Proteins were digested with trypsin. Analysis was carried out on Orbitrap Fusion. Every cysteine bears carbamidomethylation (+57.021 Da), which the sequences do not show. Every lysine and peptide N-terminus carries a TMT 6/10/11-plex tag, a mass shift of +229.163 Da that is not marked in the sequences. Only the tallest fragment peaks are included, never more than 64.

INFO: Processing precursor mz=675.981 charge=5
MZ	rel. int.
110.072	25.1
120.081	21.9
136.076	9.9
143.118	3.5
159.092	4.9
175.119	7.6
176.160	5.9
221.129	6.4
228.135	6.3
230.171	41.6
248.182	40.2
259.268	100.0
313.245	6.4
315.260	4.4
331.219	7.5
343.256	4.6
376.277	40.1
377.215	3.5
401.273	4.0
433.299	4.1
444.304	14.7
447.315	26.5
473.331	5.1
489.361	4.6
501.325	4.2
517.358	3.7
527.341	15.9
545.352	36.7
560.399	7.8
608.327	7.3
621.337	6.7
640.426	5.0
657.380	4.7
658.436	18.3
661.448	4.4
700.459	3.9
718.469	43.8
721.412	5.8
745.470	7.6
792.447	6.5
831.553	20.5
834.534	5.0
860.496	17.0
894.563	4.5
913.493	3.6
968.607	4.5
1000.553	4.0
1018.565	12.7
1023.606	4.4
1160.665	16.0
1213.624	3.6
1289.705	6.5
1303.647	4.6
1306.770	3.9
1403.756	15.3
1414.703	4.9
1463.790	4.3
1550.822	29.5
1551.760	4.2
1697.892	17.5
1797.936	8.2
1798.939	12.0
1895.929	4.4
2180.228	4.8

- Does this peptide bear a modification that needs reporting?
  Yes, it is modified: oxidation on M11.

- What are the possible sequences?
  TLTISDTGIGM[Oxidation]TKDELEQHLGTIAK
Confidence: 0.99

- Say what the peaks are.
  376.277 is y1 | 447.315 is y2 | 560.399 is y3 | 661.448 is y4 | 718.469 is y5 | 831.553 is y6 | 968.607 is y7 | 331.219 is b1 | 444.304 is b2 | 545.352 is b3 | 658.436 is b4 | 745.470 is b5 | 860.496 is b6 | 1018.565 is b8 | 700.459 is y5-H2O | 527.341 is b3-H2O | 640.426 is b4-H2O | 1000.553 is b8-H2O | 517.358 is a3 | 228.135 is int(GIG) | 110.072 is H immonium | 230.171 is intact tag

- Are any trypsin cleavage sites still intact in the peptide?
  Total missed: 1 (after K13).

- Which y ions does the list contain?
  y1, y2, y3, y4, y5, y6 and y7.

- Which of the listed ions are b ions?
  b1, b2, b3, b4, b5, b6 and b8.

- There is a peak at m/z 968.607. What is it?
  For m/z 968.607, the assignment is y7: the last 7 residues (HLGTIAK), charge 1+.